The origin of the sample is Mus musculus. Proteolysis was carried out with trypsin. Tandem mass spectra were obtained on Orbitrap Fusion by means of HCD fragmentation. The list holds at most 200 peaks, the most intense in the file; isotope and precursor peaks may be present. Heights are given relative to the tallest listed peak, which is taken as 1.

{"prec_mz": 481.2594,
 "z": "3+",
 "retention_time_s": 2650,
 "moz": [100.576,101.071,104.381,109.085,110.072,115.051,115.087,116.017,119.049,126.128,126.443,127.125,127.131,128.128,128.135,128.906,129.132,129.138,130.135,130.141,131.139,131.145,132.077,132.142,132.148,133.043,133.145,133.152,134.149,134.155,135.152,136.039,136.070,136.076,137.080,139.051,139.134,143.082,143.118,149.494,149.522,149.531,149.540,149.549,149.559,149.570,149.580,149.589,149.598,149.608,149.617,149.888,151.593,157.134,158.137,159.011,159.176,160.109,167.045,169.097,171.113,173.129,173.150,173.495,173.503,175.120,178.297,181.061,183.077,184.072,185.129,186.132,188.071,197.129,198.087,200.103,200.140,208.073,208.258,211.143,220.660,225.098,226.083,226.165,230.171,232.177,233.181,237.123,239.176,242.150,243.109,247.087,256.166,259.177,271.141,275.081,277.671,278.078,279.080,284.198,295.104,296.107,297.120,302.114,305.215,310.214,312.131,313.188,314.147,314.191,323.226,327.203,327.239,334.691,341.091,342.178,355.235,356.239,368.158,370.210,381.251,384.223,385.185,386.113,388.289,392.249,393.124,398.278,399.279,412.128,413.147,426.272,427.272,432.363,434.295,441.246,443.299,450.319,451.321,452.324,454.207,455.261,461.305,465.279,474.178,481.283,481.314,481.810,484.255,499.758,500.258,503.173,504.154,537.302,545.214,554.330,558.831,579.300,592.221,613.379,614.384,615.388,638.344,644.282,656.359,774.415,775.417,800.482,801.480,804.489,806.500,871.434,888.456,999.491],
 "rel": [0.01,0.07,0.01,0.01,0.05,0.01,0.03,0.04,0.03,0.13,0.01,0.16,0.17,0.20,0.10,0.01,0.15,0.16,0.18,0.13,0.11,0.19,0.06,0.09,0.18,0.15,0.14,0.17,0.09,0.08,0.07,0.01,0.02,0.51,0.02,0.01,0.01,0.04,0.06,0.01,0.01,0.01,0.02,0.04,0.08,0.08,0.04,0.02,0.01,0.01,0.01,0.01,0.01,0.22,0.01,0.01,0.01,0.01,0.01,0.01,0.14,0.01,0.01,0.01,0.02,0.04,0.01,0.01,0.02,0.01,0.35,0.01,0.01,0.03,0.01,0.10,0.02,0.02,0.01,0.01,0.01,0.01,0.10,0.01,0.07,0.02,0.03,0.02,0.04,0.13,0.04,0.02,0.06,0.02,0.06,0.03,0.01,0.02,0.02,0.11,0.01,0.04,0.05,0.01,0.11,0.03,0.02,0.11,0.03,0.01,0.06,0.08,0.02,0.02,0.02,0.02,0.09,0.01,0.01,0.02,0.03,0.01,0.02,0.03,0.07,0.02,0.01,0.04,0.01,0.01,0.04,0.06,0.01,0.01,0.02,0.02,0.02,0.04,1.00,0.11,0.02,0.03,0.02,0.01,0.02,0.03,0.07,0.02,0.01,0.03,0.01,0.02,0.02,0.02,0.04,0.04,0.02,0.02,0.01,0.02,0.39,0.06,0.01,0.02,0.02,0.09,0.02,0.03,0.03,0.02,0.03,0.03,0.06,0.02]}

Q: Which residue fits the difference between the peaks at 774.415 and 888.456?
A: The distance between the peaks is 114.041, which fits the residue mass of asparagine (N), 114.043.

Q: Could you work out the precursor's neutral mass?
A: 1440.756 Da, obtained as 3 × (m/z − 1.00728).

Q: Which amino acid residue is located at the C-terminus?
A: Lysine, written K.

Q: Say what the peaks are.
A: 451.32 [y1], 136.08 [imm. Y], 614.38 [y2], 185.13 [b2], 157.13 [a2], 128.13 [tag reporter], 131.15 [tag reporter], 132.15 [tag reporter], 130.14 [tag reporter], 127.13 [tag reporter], 133.15 [tag reporter], 127.13 [tag reporter], 129.14 [tag reporter], 129.13 [tag reporter], 133.04 [imm. C(cam)], 171.11 [int. AV], 133.15 [tag reporter], 130.14 [tag reporter], 126.13 [tag reporter], 242.15 [int. AVA], 452.32 [y1 M+1], 313.19 [int. AVAA], 284.20 [b3], 305.22 [whole tag], 131.14 [tag reporter], 200.10 [int. AQ], 128.14 [tag reporter], 132.14 [tag reporter], 774.42 [y3], 134.15 [tag reporter], 355.24 [b4], 134.16 [tag reporter], 101.07 [imm. Q], 135.15 [tag reporter], 426.27 [b5], 271.14 [int. AAQ], 888.46 [y4], 143.12 [int. AV-CO], 615.39 [y2 M+1], 143.08 [int. AA], 243.11 [int. QN], 398.28 [a5], 554.33 [b6], 275.08 [int. NC(cam)], 115.09 [int. AA-CO], 314.15 [int. AQN], 871.43 [y4-NH3], 385.19 [int. AAQN], 370.21 [int. VAAQ], 137.08 [imm. Y M+1], 775.42 [y3 M+1], 247.09 [int. NC(cam)-CO], 327.24 [a4], 999.49 [y5-NH3], 474.18 [int. AQNC(cam)], 434.30 [y1-NH3], 537.30 [b6-NH3], 186.13 [b2 M+1], 314.19 [int. AVAA M+1], 399.28 [a5 M+1], 356.24 [b4 M+1], 226.17 [y1²⁺], 427.27 [b5 M+1], 158.14 [a2 M+1]

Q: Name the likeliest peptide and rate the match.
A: IAVAAQNC(cam)YK(tmtpro)
Reliability: high
Alternative assignments: none in contention

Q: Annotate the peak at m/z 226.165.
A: That peak, m/z 226.165, is y1²⁺: the last residue (K), charge 2+.

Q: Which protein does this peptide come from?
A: Triosephosphate isomerase (Tpi1, P17751), residues 60 to 69.

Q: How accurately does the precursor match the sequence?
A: Since the calculated m/z is 481.2646, the error works out to -10.8 ppm.

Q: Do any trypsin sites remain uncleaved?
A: There are none.